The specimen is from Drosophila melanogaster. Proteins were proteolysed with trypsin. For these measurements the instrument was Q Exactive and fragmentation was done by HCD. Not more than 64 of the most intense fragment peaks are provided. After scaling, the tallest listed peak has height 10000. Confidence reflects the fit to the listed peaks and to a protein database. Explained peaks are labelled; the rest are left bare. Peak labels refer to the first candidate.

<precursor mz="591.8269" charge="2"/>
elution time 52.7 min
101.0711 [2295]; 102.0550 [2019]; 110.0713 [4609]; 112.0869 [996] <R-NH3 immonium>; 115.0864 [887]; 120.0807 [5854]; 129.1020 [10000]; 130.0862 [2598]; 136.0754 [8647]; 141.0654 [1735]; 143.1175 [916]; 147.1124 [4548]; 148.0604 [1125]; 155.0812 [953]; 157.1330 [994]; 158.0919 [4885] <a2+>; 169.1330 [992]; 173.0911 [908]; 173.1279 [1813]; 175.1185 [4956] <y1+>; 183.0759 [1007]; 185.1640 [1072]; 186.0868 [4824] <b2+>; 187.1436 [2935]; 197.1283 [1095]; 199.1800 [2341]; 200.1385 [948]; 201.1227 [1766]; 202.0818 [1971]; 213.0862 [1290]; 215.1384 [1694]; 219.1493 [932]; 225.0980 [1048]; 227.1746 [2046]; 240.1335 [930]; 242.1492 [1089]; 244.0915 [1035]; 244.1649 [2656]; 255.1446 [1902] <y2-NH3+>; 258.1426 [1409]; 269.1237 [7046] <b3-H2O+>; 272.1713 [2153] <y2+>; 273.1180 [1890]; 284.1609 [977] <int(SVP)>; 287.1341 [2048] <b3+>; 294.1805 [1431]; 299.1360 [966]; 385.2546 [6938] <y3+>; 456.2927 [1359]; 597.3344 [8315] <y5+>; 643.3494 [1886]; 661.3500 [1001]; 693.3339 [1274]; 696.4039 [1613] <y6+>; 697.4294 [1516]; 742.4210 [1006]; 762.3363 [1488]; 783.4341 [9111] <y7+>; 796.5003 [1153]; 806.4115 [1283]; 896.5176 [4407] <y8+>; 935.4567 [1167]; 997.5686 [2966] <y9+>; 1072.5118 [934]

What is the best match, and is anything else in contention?
NATISVPDIPR, firm, 99%

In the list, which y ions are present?
y1, y2, y3, y5, y6, y7, y8 and y9.